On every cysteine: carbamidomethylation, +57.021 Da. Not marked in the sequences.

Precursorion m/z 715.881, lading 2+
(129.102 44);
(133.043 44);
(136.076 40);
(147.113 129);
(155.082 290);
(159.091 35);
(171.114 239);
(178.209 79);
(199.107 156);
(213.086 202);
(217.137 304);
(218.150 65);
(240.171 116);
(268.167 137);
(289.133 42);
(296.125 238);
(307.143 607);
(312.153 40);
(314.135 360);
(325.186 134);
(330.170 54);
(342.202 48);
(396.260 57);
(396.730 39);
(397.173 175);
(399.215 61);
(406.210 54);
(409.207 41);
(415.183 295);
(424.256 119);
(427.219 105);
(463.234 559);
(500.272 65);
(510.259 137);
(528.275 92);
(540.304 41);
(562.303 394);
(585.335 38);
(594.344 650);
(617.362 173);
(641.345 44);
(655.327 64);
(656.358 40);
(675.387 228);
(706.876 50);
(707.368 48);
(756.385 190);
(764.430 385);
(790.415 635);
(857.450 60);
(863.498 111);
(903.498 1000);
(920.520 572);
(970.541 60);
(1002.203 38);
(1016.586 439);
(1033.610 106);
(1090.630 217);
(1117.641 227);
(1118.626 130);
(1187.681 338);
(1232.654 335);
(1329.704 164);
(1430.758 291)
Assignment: TPDTLLDIVGVCK (firm)
Modifications: only the fixed ones
Calculated mass: 1429.7487 Da
Share of listed intensity explained: 63%
Backbone bonds with an ion: 12 of 12
Neutral mass: 1429.747 Da
Order not shown by the fragments: none
Peak annotations: 129.102 [y_1-H2O], 133.043 [immonium C(cam)], 147.113 [y_1], 171.114 [a_2], 199.107 [b_2], 213.086 [int(PD)], 289.133 [y_2-H2O], 296.125 [b_3-H2O], 307.143 [y_2], 314.135 [b_3], 342.202 [int(LLD)], 397.173 [b_4-H2O], 406.210 [y_3], 415.183 [b_4], 427.219 [int(PDTL)], 463.234 [y_4], 500.272 [a_5], 510.259 [b_5-H2O], 528.275 [b_5], 540.304 [int(PDTLL)], 562.303 [y_5], 641.345 [b_6], 655.327 [int(PDTLLD)], 656.358 [y_12-H2O++], 675.387 [y_6], 706.876 [parent-H2O++], 707.368 [parent-NH3++], 756.385 [b_7], 790.415 [y_7], 903.498 [y_8], 1016.586 [y_9], 1117.641 [y_10], 1232.654 [y_11], 1329.704 [y_12], 1430.758 [parent]

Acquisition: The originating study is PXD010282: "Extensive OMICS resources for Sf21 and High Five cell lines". Organisms in this study: Spodoptera frugiperda and Trichoplusia ni. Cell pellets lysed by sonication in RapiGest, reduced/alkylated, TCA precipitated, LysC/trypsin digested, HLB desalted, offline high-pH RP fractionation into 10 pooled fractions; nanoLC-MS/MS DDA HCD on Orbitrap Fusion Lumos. Sample conditions: strain: High Five; material: cells; extract: tryptic peptides, high pH reversed-phase prefractionated; method: MaxQuant Andromeda peak list, HCD FTMS. enzyme=trypsin. The software merged each recognised isotope cluster into one peak at charge 1.